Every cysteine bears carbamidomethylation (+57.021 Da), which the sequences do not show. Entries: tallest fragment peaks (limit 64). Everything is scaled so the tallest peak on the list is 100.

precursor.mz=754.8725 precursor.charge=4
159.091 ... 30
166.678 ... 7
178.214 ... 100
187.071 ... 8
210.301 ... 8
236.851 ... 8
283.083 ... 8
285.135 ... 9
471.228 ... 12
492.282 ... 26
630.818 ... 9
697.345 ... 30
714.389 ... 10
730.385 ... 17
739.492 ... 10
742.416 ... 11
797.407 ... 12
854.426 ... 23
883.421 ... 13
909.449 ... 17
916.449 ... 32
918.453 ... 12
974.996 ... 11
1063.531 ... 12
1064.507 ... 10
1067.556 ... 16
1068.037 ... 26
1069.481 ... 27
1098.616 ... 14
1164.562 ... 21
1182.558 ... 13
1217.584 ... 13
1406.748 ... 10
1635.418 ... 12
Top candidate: HFNALGGWGELQNSVK[GG]TFGETHPFTK
ID confidence: 0.90
PTMs: a diglycine remnant of ubiquitin on K16; Share of listed intensity explained: 47%; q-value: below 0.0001; From protein: Leukotriene A-4 hydrolase (LTA4H, P09960); Protein positions: 340-365
Ion assignments:
y4 492.282
y6 730.385
y8 916.449
y9 1063.531
y10 1164.562
y21²⁺ 1217.584
b2 285.135
b7 697.345
b8 883.421
b10 1069.481
b11 1182.558
y15-NH3²⁺ 909.449
b16-NH3²⁺ 918.453
int GE 187.071
Imm-W 159.091

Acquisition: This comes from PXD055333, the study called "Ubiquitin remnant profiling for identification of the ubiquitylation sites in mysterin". The biological source of the sample is Homo sapiens. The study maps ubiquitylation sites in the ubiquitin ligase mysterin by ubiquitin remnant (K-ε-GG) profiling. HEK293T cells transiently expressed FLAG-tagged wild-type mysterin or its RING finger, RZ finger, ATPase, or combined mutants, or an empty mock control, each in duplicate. Recorded for this sample: strain: HEK293T; material: cells; genotype: mysterin RING finger mutant (H4014N) overexpression; extract: K-ε-GG ubiquitin remnant peptide enrichment. Enzyme: trypsin. Spectra were recorded on Orbitrap Fusion Lumos using HCD fragmentation.